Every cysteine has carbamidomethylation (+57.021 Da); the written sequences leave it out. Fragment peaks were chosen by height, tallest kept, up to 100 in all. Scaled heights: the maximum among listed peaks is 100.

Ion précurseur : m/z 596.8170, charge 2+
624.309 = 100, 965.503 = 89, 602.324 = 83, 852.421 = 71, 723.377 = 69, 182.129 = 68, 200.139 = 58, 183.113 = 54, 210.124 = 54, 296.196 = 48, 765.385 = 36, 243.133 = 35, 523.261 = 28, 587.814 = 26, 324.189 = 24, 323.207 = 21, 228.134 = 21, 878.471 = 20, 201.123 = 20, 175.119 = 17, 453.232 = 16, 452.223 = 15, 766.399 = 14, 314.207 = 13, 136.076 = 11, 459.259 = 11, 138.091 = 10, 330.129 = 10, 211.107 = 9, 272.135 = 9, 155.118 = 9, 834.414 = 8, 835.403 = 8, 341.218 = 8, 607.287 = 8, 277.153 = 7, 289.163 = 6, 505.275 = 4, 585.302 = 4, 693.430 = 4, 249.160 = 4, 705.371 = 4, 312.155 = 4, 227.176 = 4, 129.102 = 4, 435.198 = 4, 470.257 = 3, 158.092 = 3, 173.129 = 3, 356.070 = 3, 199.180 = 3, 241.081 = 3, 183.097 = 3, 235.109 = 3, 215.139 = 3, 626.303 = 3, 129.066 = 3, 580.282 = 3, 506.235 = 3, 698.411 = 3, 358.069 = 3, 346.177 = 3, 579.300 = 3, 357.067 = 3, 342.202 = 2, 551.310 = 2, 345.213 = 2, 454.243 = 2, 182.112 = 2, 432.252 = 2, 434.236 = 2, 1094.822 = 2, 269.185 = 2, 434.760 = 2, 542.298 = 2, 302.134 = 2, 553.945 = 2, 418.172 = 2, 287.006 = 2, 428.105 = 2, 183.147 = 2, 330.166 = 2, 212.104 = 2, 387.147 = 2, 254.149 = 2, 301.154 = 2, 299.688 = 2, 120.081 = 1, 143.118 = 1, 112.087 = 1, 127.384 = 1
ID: QVIEVTAYNR
Certainty: 0.99
Alternatives: none close
Modifications: none
Molecular formula: C52H85N15O17
Error: -4.5 ppm
Matched intensity: 65%
Protein: Alpha-sarcoglycan (SGCA, Q16586)
Assignments: 112.087 immonium R-NH3; 136.076 immonium Y; 158.092 y1-NH3+; 173.129 int. VT-CO; 175.119 y1+; 183.113 int. VT-H2O; 200.139 a2+; 201.123 int. VT; 210.124 b2-H2O+; 211.107 b2-NH3+; 215.139 int. IE-CO; 228.134 b2+; 235.109 int. AY; 243.133 int. IE; 272.135 y2-NH3+; 289.163 y2+; 312.155 int. EVT-H2O; 323.207 b3-H2O+; 324.189 b3-NH3+; 330.166 int. EVT; 341.218 b3+; 342.202 int. VIE; 435.198 y3-NH3+; 452.223 y3+; 453.232 b4-NH3+; 470.257 b4+; 506.235 y4-NH3+; 523.261 y4+; 587.814 parent-H2O++; 607.287 y5-NH3+; 624.309 y5+; 705.371 y6-H2O+; 723.377 y6+; 834.414 y7-H2O+; 852.421 y7+; 965.503 y8+

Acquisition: In terms of species, the sample is from Homo sapiens. Note that fragmentation was by HCD.